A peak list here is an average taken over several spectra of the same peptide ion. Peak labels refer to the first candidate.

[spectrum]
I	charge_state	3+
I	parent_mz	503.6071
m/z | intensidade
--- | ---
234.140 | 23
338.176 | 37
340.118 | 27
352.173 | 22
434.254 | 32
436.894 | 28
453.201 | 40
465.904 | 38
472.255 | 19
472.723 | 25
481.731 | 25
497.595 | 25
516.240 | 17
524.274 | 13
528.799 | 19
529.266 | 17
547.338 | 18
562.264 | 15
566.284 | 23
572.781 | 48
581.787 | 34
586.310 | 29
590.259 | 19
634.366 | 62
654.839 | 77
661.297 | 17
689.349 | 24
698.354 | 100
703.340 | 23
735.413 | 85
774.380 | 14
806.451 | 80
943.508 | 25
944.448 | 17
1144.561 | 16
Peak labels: 234.140 y2, 338.176 b3, 340.118 int. SHD, 352.173 b6^2+, 434.254 y4, 436.894 y12^3+, 453.201 b4, 465.904 y13^3+, 472.255 y9^2+, 472.723 b9-H2O^2+, 481.731 b9^2+, 497.595 precursor-H2O^3+, 528.799 y10^2+, 529.266 b10-H2O^2+, 547.338 y5, 566.284 b5, 572.781 b11-H2O^2+, 581.787 b11^2+, 586.310 y11^2+, 634.366 y6, 654.839 y12^2+, 689.349 y13-H2O^2+, 698.354 y13^2+, 703.340 b6, 735.413 y7, 774.380 b7, 806.451 y8, 943.508 y9, 944.448 b9-H2O, 1144.561 b11-H2O
Suggested sequence: LSHDLHATSLSISK
Match confidence: near certain
Not ruled out: n/a
Modified residues: none; Monoisotopic mass: 1507.7995 Da; Bonds covered: 12 of 13

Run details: Source species: Zea mays. Fragmentation was carried out by CID.